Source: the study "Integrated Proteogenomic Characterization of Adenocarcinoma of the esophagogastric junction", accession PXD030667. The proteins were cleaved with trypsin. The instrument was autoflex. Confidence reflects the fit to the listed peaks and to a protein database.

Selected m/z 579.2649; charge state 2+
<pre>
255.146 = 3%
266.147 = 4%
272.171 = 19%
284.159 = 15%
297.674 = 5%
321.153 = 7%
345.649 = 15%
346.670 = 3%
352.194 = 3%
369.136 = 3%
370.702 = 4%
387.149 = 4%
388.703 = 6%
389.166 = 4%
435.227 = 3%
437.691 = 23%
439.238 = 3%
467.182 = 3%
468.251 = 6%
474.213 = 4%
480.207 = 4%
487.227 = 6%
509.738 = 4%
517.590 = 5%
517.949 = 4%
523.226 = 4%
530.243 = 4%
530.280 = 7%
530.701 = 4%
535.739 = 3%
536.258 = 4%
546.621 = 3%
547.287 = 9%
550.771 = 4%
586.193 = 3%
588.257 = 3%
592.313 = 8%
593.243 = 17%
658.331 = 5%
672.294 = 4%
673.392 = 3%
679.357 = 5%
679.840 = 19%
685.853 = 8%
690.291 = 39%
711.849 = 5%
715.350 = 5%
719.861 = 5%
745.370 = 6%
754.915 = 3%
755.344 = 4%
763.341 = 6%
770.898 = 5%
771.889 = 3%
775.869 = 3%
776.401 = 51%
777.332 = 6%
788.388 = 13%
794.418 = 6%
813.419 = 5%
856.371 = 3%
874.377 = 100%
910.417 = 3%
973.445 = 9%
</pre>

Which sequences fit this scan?
SPVPSPPGS[Phospho]PR
Certainty: 99%

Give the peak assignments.
874.38 -> y(8); 776.40 -> y(8)-H3PO4; 690.29 -> y(6); 437.69 -> y(8)²⁺; 272.17 -> y(2); 593.24 -> y(5); 284.16 -> b(3); 345.65 -> y(6)²⁺; 788.39 -> b(9)-H3PO4; 547.29 -> b(6)-H2O; 973.45 -> y(9); 592.31 -> y(6)-H3PO4; 530.28 -> precursor-H3PO4²⁺; 487.23 -> y(9)²⁺; 388.70 -> y(8)-H3PO4²⁺; 777.33 -> y(7); 468.25 -> b(5); 679.36 -> y(7)-H3PO4; 266.15 -> b(3)-H2O; 672.29 -> y(6)-H2O; 389.17 -> y(7)²⁺; 255.15 -> y(2)-NH3; 856.37 -> y(8)-H2O

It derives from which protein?
Heat shock 70 kDa protein 12B (HSPA12B, Q96MM6), residues 21 to 31.